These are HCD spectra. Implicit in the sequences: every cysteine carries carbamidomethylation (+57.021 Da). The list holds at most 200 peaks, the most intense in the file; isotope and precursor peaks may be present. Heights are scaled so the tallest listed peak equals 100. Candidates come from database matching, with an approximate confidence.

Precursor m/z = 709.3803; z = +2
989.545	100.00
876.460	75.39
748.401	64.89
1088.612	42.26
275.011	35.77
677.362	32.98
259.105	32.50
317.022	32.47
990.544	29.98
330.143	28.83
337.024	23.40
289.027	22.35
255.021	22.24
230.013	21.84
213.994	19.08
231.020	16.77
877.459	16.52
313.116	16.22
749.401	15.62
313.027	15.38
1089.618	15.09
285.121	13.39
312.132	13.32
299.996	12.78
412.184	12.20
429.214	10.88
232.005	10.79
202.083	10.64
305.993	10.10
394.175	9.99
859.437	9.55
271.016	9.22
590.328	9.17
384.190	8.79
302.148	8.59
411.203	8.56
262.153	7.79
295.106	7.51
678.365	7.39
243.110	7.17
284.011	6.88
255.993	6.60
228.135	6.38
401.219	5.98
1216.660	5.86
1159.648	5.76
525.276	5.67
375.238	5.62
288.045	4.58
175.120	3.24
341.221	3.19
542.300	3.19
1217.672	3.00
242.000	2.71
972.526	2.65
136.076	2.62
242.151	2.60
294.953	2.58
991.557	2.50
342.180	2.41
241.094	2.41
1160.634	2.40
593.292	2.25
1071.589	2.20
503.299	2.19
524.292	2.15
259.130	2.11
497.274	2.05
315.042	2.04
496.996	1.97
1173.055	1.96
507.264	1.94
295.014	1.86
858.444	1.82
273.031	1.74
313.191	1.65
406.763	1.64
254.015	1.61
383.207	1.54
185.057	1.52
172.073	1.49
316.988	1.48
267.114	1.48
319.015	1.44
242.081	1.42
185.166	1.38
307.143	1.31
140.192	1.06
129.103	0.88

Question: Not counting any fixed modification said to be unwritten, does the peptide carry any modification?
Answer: Negative.

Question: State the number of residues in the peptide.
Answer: Length: 14 residues.

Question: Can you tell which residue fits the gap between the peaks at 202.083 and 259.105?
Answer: With a residue mass of 57.021, glycine (G) matches the gap of 57.022.

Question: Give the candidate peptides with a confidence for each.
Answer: {"SNGAVLQASSQLSR": 0.99}

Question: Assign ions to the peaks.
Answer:
989.545: y9
876.460: y8
748.401: y7
1088.612: y10
677.362: y6
259.105: b3
990.544: y9+i
330.143: b4
877.459: y8+i
313.116: b4-NH3
749.401: y7+i
1089.618: y10+i
312.132: b4-H2O
412.184: b5-NH3
429.214: b5
202.083: b2
859.437: y8-NH3
590.328: y5
302.148: a4
411.203: b5-H2O
262.153: y2
678.365: y6+i
243.110: internal NGA
228.135: internal GAV
401.219: a5
1159.648: y11
525.276: b6-NH3
375.238: y3
175.120: y1
341.221: internal VLQ
542.300: b6
972.526: y9-NH3
242.151: internal LQ
342.180: internal NGAV
241.094: b3-H2O
1071.589: y10-NH3
503.299: y4
524.292: b6-H2O
858.444: y8-H2O
313.191: internal LQA
185.057: b2-NH3
172.073: internal NG
242.081: b3-NH3

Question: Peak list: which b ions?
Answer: b2, b3, b4, b5 and b6.

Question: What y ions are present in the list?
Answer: y1, y2, y3, y4, y5, y6, y7, y8, y9, y10 and y11.

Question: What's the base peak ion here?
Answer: The identity of the m/z 989.545 peak is y9: the last 9 residues (LQASSQLSR), charge 1+.